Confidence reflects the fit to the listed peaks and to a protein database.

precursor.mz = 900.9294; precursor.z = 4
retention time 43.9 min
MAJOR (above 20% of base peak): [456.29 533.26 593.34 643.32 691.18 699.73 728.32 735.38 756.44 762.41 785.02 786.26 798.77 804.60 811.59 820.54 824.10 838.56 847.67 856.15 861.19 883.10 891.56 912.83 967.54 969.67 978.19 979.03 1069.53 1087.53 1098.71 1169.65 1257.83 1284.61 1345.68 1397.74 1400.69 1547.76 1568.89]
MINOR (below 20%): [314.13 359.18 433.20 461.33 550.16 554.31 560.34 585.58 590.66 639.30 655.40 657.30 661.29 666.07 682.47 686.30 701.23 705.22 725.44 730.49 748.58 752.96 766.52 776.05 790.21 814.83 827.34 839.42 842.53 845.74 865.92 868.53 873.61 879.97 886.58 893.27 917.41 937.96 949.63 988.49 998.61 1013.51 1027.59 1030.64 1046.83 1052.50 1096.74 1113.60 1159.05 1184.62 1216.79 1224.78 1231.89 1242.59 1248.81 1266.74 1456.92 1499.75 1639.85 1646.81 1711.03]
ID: SSGAMVQTEPVPTDFVMIAAGNLDAMENMHPALR
Posterior probability: 99%
PTMs: none
Elemental formula: C153H246N42O50S4
Theoretical neutral mass: 3599.6881 Da
Precursor error: +0.1 ppm
Share of listed intensity explained: 53%
Cleavages seen: 24 of 33
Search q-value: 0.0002
Fragment matches:
359.18  y3
456.29  y4
533.26  b6
585.58  y10++
593.34  y5
661.29  b7
756.44  y13++
762.41  b8
785.02  y14++
820.54  y15++ or y7-H2O
838.56  y7
839.42  y7 isotope
856.15  y16++
891.56  b9
912.83  y17++
967.54  y8
978.19  y18++
988.49  b10
1027.59  y19++
1069.53  b11-H2O
1087.53  b11
1098.71  y9
1159.05  b23++ or y21++
1169.65  y10
1184.62  b12
1216.79  b24++
1257.83  y23++
1284.61  y11
1397.74  y12
1400.69  b14
1547.76  b15
1568.89  y14
1639.85  y15
1646.81  b16

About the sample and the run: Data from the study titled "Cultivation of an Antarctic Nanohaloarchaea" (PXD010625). Proteolytic enzyme: trypsin. Data were collected on Orbitrap Fusion Lumos. Fragment masses are of low resolution, good to about 0.5 m/z.